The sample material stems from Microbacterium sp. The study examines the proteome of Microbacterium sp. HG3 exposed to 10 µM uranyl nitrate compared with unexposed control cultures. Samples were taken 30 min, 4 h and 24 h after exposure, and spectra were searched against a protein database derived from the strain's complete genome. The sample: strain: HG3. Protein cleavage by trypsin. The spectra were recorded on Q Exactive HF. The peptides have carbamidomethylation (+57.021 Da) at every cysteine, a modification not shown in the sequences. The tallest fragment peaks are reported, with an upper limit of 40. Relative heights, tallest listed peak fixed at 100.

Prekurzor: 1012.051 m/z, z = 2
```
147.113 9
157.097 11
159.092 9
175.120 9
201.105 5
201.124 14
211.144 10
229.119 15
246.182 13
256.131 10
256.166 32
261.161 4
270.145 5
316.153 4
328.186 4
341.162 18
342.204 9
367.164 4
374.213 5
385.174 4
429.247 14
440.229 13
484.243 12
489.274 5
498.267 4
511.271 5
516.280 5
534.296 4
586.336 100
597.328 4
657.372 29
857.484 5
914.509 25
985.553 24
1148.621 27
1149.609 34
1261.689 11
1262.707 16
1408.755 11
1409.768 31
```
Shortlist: {"LDLSSVFLYAGSIAPGWVK": "99%"}
PTMs: none | Molecular formula: C97H147N21O26 | Calculated mass: 2022.0826 Da | Explained intensity: 60% | Bond coverage: 12 of 18 | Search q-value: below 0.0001 | Precursor neutral mass: 2022.087 Da
Explained peaks:
m/z 147.113: y1
m/z 246.182: y2
m/z 586.336: y5
m/z 657.372: y6
m/z 857.484: y8
m/z 914.509: y9
m/z 985.553: y10
m/z 1148.621: y11
m/z 1261.689: y12
m/z 1408.755: y13
m/z 229.119: b2
m/z 342.204: b3
m/z 597.328: b6-H2O
m/z 201.124: a2
m/z 261.161: int(FL)
m/z 316.153: int(DLS)
m/z 341.162: int(PGW)
m/z 440.229: int(PGWV)
m/z 159.092: W immonium